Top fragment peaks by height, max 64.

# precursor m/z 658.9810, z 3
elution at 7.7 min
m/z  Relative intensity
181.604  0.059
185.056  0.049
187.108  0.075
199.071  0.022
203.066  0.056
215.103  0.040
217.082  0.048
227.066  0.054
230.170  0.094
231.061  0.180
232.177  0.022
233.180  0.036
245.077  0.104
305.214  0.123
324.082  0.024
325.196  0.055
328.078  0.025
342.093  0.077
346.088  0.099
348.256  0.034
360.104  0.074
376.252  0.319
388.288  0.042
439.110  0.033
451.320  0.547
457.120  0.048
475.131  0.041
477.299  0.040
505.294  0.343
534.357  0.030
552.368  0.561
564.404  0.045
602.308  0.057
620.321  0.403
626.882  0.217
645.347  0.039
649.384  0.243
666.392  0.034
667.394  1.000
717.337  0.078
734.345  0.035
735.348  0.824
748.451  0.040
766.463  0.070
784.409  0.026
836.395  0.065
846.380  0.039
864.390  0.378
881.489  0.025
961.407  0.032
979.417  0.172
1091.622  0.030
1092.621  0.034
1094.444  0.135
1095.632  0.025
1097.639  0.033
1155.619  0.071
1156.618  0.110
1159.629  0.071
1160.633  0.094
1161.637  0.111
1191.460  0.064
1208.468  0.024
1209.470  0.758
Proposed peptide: (+304.21)-AEDDEDDDVDTK(+304.21)
Confidence: 99%
Formula: C68[13C]14H129N15[15N]4O36
Calculated mass: 1973.9199 Da
Error: +0.7 ppm
Intensity explained: 84%
Bond coverage: 11 of 11
Peptide ends: one end was not made by the enzyme
Residues the ladder does not order: none
Peak assignments: 187.108 = int. DV-CO, 199.071 = int. DT-H2O, 203.066 = int. DD-CO, 215.103 = int. DV, 217.082 = int. DT, 227.066 = int. ED-H2O, 231.061 = int. DD, 245.077 = int. ED, 305.214 = intact tag, 325.196 = y3-H2O 2+, 342.093 = int. EDD-H2O, 346.088 = int. DDD, 348.256 = a1, 360.104 = int. EDD, 376.252 = b1, 451.320 = y1, 475.131 = int. DDED, 477.299 = a2, 505.294 = b2, 534.357 = y2-H2O, 552.368 = y2, 602.308 = b3-H2O, 620.321 = b3, 649.384 = y3-H2O, 667.394 = y3, 717.337 = b4-H2O, 735.348 = b4, 748.451 = y4-H2O, 766.463 = y4, 836.395 = a5, 846.380 = b5-H2O, 864.390 = b5, 881.489 = y5, 961.407 = b6-H2O, 979.417 = b6, 1094.444 = b7, 1191.460 = b8-H2O, 1209.470 = b8

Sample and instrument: Organism(s): Mus musculus. Reduction, alkylation, SP3 cleanup, trypsin/Lys-C digestion, TMTpro-16plex labelling, pooling, basic pH reverse-phase fractionation (24 fractions, 12 analysed), stage-tip desalting, LC-MS/MS on Orbitrap Eclipse. Experimental condition: multiplex: pooled TMTpro-16plex channels of mixed experimental conditions. The digesting enzyme was trypsin. Instrument: Orbitrap Eclipse; fragmentation: HCD.